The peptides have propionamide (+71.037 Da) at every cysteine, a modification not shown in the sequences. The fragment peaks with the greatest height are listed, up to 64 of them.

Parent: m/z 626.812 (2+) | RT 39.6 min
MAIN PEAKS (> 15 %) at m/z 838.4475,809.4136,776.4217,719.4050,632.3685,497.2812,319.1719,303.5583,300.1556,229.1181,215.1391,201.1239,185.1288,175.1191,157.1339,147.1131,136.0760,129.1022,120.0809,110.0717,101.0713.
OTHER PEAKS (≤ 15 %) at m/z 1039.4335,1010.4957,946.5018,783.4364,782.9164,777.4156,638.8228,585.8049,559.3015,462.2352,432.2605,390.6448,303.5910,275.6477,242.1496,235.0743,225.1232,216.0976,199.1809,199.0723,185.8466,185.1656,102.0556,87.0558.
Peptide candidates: {"ELSM(ox)GSSLLSGR": "very strong"}
Modified residues: oxidation on M4
Explained intensity: 26%
Backbone bonds with an ion: 8 of 11
From protein: Leucine-rich repeat-containing protein 14 (LRRC14, A5PJJ5)
Fragment matches: 776.42 = y8, 215.14 = a2, 175.12 = y1, 319.17 = y3, 632.37 = y6, 719.41 = y7, 102.06 = a1, 225.12 = b2-H2O, 432.26 = y4, 462.24 = y9(2+), 946.50 = y10-CH4SO, 1010.50 = y10

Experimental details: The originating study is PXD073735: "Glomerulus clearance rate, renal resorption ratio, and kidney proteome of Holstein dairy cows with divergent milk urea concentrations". Sample from Bos taurus. Protease used: trypsin. Instrument: Q Exactive HF.